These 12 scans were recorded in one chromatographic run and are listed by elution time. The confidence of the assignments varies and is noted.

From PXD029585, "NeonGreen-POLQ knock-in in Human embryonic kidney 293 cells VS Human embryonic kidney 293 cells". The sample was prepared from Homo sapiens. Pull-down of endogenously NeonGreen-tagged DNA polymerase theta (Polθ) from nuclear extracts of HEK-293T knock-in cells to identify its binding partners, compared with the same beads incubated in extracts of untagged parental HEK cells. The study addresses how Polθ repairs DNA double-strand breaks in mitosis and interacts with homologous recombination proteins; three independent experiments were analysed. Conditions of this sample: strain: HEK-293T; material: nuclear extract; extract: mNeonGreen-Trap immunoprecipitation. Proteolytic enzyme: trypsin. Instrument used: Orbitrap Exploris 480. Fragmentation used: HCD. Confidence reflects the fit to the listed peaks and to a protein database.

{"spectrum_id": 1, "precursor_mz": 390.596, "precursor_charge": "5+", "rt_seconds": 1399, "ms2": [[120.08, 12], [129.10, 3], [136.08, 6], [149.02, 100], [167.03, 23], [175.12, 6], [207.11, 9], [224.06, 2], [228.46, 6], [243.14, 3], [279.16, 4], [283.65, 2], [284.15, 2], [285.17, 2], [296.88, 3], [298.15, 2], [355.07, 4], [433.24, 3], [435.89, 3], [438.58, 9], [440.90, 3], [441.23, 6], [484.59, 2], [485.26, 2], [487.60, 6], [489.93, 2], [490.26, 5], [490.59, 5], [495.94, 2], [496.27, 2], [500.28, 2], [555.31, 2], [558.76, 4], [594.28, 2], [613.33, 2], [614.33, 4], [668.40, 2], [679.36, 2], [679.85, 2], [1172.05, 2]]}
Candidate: HHLPPPGPPGEDYSHRR, 0.90
Modifications: none | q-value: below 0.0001 | Species: Homo sapiens | Precursor neutral mass: 1947.944 Da
Peak labels:
  136.08 imm. Y
  175.12 y1
  243.14 b4++
  485.26 b4
  555.31 y4
  558.76 y9++
  679.36 b6

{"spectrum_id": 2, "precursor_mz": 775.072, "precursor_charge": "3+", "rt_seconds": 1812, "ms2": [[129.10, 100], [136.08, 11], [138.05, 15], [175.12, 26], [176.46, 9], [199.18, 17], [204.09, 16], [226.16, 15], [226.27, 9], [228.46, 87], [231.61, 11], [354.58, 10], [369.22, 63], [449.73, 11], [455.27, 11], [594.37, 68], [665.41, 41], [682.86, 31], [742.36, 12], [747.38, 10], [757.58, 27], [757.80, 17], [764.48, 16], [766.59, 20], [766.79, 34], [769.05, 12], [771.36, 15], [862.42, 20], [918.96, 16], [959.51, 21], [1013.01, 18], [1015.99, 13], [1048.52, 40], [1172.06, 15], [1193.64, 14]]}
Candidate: KVASTLTEEGGGGGGGGGSVAPKPPR, 0.90
Modifications: none | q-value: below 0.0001 | Species: Homo sapiens | Precursor neutral mass: 2322.194 Da
Peak labels:
  175.12 y1
  226.16 int(PK)
  369.22 y3
  594.37 y5
  665.41 y6
  682.86 y17++
  747.38 y18++
  764.48 y7
  769.05 precursor-H2O+++
  771.36 b19-H2O++
  862.42 y20++
  918.96 y21++
  959.51 b9
  1013.01 y23++
  1048.52 y24++
  1193.64 y14

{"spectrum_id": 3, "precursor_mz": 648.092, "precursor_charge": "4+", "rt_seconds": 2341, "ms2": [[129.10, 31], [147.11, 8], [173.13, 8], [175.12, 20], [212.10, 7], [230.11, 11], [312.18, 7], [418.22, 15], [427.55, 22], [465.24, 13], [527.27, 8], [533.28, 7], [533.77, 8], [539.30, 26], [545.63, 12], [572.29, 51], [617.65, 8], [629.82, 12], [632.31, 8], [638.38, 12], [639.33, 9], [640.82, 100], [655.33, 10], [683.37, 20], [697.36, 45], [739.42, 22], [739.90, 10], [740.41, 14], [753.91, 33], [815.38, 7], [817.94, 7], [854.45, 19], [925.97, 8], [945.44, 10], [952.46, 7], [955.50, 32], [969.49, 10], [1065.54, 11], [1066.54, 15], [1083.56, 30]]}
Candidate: RVLATEDRSDHLIQTDTVNLHR, 0.99
Modifications: none | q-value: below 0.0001 | Species: Homo sapiens | Precursor neutral mass: 2588.339 Da
Peak labels:
  175.12 y1
  212.10 int(QT-H2O)
  230.11 int(QT)
  312.18 y2
  427.55 b11+++
  465.24 b12+++
  533.28 y9-H2O++
  533.77 y9-NH3++
  539.30 y4
  545.63 b14+++
  572.29 b10++
  617.65 b16+++
  632.31 b11-NH3++
  638.38 y5
  640.82 b11++
  697.36 b12++
  739.42 y6
  753.91 b13++
  817.94 b14++
  854.45 y7
  925.97 b16++
  955.50 y8
  1065.54 y9-H2O
  1066.54 y9-NH3
  1083.56 y9

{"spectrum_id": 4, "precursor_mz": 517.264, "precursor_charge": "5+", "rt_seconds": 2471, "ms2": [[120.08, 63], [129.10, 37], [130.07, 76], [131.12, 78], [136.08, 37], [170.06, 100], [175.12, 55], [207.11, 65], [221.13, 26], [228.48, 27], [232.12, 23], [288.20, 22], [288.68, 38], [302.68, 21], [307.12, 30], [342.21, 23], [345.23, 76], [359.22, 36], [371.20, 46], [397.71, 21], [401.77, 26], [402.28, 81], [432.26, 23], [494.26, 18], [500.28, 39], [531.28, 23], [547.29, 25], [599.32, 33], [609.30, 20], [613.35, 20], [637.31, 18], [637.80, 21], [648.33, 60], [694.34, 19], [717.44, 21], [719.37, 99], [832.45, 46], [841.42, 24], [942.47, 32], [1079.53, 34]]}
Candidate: SFNQSSHLYAHLPIHTGEKPYR, 0.60
Precursor neutral mass: 2581.284 Da
Peak labels:
  120.08 imm. F
  136.08 imm. Y
  175.12 y1
  207.11 a2
  494.26 y8++
  599.32 y10++
  832.45 y14-H2O++
Likely also present: HGKAPILIATDVASR, charge 3, m/z 516.97; its peaks: y4 432.26, y5 547.29, y6 648.33, b7 717.44, y7 719.37

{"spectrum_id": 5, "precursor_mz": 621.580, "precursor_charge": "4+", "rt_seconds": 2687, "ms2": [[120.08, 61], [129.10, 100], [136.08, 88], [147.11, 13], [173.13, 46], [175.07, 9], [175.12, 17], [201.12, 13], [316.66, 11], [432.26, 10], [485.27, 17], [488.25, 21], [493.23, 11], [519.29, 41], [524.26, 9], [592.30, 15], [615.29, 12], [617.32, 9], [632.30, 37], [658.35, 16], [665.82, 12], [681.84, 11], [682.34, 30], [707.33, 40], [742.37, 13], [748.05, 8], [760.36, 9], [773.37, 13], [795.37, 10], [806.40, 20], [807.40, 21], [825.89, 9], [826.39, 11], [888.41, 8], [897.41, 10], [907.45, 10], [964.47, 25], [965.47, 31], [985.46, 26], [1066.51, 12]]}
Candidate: KIQNDAGVRIQFKPDDGISPER, 0.90
Modifications: none | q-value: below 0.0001 | Species: Homo sapiens | Precursor neutral mass: 2482.291 Da
Peak labels:
  120.08 imm. F
  175.12 y1
  488.25 y4
  493.23 y9++
  617.32 precursor-NH3++++
  658.35 y6
  748.05 y20+++
  773.37 y7
  888.41 y8
  985.46 y9
Likely also present: KGADIM[Oxidation]YTGTVDCWRK, charge 3, m/z 620.63; its peaks: y1 147.11, b5 485.27, y4 592.30, b6 632.30, y5 707.33, b7 795.37, y6 806.40, y7 907.45, y8 964.47

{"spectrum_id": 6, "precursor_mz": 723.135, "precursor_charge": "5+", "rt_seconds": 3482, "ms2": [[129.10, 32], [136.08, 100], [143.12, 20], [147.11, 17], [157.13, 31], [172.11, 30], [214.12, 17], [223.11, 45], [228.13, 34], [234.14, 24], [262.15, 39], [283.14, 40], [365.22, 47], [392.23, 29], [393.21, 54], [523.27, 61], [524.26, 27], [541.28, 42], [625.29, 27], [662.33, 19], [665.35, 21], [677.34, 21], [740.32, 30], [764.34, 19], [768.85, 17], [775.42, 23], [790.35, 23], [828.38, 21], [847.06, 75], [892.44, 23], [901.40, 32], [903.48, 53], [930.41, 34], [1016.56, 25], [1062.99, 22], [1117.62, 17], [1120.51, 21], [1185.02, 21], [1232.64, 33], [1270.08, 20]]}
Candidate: LNVCVSKQPAIM[Oxidation]PGQSYGLEDGSCSYKDFSESR, 0.60
Precursor neutral mass: 3610.639 Da
Peak labels:
  136.08 imm. Y
  228.13 b2
  262.15 y2
  625.29 y5
  740.32 y6
Likely also present: VNDTIQIDLETGK, charge 2, m/z 723.38; its peaks: y1 147.11, b2 214.12, y6 662.33, y7 775.42, y8 903.48, y9 1016.56, y11 1232.64

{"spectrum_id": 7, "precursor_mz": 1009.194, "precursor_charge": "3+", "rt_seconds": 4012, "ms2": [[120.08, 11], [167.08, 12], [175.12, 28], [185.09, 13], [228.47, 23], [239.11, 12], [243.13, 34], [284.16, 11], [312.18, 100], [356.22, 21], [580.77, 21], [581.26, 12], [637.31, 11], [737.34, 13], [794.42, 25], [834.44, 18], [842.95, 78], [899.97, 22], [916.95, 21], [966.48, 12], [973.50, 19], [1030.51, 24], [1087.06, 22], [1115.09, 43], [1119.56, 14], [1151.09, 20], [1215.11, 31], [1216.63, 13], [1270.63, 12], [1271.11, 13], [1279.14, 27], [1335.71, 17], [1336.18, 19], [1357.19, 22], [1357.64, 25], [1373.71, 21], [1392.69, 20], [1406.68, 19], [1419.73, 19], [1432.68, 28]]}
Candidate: LEILQQQLQVANEARDSAQTSVTQAQR, 0.90
Modifications: none | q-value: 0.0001 | Species: Homo sapiens | Precursor neutral mass: 3024.560 Da
Peak labels:
  175.12 y1
  243.13 b2
  356.22 b3
  637.31 y12-H2O++
  916.95 y17++
  966.48 y18++
  1030.51 y19++
  1087.06 y20++
  1151.09 y21++
  1215.11 y22++
  1270.63 y23-NH3++
  1279.14 y23++

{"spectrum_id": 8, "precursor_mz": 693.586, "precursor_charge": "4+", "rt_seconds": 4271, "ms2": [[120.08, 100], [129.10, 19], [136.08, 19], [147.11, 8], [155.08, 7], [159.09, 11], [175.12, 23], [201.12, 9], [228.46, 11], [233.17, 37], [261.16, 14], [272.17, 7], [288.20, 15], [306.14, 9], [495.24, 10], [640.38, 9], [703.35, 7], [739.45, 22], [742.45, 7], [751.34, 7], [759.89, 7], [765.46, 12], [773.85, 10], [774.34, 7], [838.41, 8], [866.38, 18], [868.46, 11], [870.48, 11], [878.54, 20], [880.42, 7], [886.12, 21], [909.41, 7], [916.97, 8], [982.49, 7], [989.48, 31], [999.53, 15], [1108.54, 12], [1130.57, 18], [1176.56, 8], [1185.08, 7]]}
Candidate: AARLDILDTAGQEEFGAMREQYMR, 0.60
Precursor neutral mass: 2770.315 Da
Peak labels:
  120.08 imm. F
  136.08 imm. Y
  175.12 y1
  640.38 b6
  773.85 y12++
  866.38 y14++

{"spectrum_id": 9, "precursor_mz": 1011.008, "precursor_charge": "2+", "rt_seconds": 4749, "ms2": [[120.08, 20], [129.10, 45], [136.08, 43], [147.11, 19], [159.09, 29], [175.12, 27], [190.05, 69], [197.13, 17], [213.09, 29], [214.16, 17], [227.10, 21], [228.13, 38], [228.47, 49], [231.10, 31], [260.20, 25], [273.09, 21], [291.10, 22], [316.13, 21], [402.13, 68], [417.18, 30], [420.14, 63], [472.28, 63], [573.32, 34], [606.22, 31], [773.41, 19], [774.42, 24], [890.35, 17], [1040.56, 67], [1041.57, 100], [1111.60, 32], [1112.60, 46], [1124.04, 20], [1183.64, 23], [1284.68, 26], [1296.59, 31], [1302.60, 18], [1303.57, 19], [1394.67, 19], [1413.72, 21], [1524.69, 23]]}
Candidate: GAVVGIDLGTTNSCVAVMEGK, 0.60
Precursor neutral mass: 2020.001 Da
Peak labels:
  129.10 y1-H2O
  147.11 y1
  228.13 b3
  1296.59 y13
  1524.69 y15

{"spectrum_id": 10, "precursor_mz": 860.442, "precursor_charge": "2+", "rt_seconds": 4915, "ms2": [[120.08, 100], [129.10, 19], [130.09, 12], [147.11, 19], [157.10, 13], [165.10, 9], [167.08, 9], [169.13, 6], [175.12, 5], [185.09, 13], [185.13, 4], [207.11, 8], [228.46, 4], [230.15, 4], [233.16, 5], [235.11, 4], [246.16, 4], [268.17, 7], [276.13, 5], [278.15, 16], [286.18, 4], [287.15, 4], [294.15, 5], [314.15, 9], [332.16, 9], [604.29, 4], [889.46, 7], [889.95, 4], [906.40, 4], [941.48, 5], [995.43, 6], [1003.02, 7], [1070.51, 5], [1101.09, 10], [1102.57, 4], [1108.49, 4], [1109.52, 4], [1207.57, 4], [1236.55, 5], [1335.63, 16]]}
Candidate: ALTVPELTQQMFDAR, 0.55
Precursor neutral mass: 1718.869 Da
Peak labels:
  120.08 imm. F
  175.12 y1
  185.13 b2
  246.16 y2
  268.17 b3-H2O
  286.18 b3
  1109.52 y9
  1335.63 y11

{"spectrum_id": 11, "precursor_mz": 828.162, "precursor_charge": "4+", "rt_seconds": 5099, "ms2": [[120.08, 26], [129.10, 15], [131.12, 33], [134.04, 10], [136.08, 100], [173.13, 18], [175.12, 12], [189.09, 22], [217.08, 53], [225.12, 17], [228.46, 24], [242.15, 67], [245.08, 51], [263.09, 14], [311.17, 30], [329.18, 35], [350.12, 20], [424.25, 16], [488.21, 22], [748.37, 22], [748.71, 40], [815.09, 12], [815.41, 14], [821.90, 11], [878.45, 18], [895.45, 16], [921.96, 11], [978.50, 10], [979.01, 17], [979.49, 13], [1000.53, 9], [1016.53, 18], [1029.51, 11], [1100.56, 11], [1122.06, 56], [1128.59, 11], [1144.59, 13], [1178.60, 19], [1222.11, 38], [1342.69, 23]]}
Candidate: IQSLPDLSRLPNVTGSHMHLPFAGDIYSED, 0.60
Precursor neutral mass: 3308.619 Da
Peak labels:
  120.08 imm. F
  134.04 y1
  136.08 imm. Y
  189.09 int(SE-CO)
  217.08 int(SE)
  225.12 b2-NH3
  242.15 b2
  245.08 y2-H2O
  263.09 y2
  311.17 b3-H2O
  329.18 b3
  350.12 y3
  424.25 b4-H2O
  488.21 int(PFAGD)
  895.45 b25+++
  1342.69 b25++

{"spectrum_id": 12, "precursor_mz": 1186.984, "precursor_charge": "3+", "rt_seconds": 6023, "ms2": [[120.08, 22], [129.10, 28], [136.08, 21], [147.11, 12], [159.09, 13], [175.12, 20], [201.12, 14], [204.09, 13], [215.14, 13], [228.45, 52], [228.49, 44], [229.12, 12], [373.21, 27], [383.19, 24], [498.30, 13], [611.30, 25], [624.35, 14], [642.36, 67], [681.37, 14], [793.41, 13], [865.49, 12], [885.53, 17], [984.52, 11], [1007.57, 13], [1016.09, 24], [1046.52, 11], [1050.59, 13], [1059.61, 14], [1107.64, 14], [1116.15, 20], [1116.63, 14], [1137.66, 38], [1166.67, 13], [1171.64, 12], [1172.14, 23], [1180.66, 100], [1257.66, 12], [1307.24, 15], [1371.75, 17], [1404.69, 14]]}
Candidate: RLIDLHSPSEIVKQITSISIEPGVEVEVTIADA, 0.90
Modifications: none | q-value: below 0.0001 | Species: Homo sapiens | Precursor neutral mass: 3557.930 Da
Peak labels:
  383.19 int(EPGV)
  498.30 b4
  611.30 int(PGVEVE)
  865.49 b15++
  1007.57 b18-NH3++
  1016.09 b18++
  1050.59 b19-H2O++
  1059.61 b19++
  1107.64 b20-NH3++
  1116.15 b20++
  1171.64 b21-H2O++
  1172.14 b21-NH3++
  1180.66 b21++
  1307.24 b24++
  1371.75 b25++